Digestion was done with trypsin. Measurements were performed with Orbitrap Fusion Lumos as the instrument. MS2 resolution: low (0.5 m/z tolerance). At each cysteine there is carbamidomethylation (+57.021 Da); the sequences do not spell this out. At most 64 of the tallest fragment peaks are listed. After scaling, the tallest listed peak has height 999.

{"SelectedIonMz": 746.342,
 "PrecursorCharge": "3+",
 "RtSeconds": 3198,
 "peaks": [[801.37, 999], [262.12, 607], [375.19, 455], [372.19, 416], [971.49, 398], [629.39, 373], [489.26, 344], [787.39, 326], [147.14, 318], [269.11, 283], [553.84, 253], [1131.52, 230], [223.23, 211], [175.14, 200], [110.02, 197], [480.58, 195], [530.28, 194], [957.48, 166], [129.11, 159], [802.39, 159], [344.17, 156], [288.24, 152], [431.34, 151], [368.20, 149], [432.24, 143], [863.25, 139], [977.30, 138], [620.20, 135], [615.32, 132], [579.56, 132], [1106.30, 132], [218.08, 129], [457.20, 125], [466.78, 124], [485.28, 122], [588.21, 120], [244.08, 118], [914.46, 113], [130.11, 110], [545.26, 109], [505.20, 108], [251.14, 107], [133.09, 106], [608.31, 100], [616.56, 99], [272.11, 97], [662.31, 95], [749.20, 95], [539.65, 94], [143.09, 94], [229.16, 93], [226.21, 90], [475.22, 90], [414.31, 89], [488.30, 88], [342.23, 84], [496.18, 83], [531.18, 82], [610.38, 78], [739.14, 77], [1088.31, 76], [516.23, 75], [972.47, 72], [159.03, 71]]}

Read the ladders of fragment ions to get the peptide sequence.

The precursor sits at m/z 746.342 with charge 3+, so the neutral mass is 2236.004 Da.

For the y series, read from the C-terminus and start from water plus a proton (19.018):
y1 175.14: +156.12 = R
y2 288.24: +113.10 = L/I
y ion 431.34: +143.10 = a gap (residues unknown)
y ion 530.28: +98.94 = V
y ion 629.39: +99.11 = V
y ion 801.37: +171.98 = a gap that fits A + T, or D + G (order open)
y ion 914.46: +113.09 = L/I
y ion 971.49: +57.03 = G
y ion 1131.52: +160.03 = C(+57.02)
Remaining mass between the last y ion and MH+: 1105.49 = a gap (residues unknown)

Beginning at a proton (1.007), read the b ions from the N-terminus:
b2 269.11: +268.10 = a gap that fits H + M (order open)
b3 368.20: +99.09 = V
b4 505.20: +137.00 = H
b5 620.20: +115.00 = D
b6 749.20: +129.00 = E
b7 863.25: +114.05 = N
b8 977.30: +114.05 = N
b9 1106.30: +129.00 = E

What the steps support is [268.10]VHDENNECGL[171.98]VV[143.10]LR; they leave the rest open. Read L as L or I.

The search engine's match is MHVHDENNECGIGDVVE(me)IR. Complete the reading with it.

Gap 268.10 -> MH (268.099)
Gap 171.98 -> GD (172.048)
Gap 143.10 -> E(me) (143.058)
The peptide's calculated mass is 2236.000 Da.

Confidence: 0.90
Peaks accounted for:
imm. H 110.02
y1 175.14
b2-H2O 251.14
b2 269.11
y2 288.24
b3 368.20
b6++ 375.19
y3 431.34
b8++ 489.26
b4 505.20
y4 530.28
y4 isotope 531.18
b9++ 553.84
b5 620.20
y5 629.39
b11++ 662.31
b6 749.20
y7 801.37
y7 isotope 802.39
b7 863.25
y8 914.46
y9 971.49
y9 isotope 972.47
b8 977.30
b9-H2O 1088.31
b9 1106.30
y10 1131.52